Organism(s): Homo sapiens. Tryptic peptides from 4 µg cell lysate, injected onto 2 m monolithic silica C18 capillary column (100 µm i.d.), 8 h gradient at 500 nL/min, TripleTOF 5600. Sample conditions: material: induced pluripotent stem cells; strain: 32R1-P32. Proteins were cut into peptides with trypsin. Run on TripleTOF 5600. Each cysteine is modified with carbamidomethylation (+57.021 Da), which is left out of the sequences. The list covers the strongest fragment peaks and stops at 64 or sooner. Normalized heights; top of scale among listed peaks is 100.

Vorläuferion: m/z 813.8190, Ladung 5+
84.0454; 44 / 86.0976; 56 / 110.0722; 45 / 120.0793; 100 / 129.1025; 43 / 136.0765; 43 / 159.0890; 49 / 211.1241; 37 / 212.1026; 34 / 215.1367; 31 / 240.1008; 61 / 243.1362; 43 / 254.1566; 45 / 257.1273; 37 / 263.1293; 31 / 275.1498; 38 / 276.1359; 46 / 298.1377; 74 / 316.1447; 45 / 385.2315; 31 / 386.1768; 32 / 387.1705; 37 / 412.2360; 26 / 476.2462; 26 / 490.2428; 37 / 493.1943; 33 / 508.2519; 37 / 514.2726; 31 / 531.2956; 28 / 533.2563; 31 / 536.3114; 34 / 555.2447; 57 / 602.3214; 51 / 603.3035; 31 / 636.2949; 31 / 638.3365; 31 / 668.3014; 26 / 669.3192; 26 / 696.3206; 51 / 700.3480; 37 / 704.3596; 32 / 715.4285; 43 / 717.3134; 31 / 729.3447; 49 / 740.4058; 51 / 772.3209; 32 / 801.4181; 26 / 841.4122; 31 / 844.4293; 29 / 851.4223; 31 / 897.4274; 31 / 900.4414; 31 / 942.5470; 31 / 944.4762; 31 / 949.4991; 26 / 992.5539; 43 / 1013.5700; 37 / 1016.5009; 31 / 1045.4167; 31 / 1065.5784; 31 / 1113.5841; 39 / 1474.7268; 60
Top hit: QQELTALYQMQHLQYQQFLIQQQYAQVLAQQQK (prob. 60%)
Precursor neutral mass: 4064.059 Da
Annotated peaks: 84.0454 -> immonium E-H2O; 86.0976 -> immonium L/I; 110.0722 -> immonium H; 120.0793 -> immonium F; 129.1025 -> y1-H2O; 136.0765 -> immonium Y; 240.1008 -> b2-NH3; 257.1273 -> b2; 386.1768 -> b3; 514.2726 -> y4-NH3; 531.2956 -> y4; 715.4285 -> y6; 942.5470 -> y8; 1013.5700 -> y9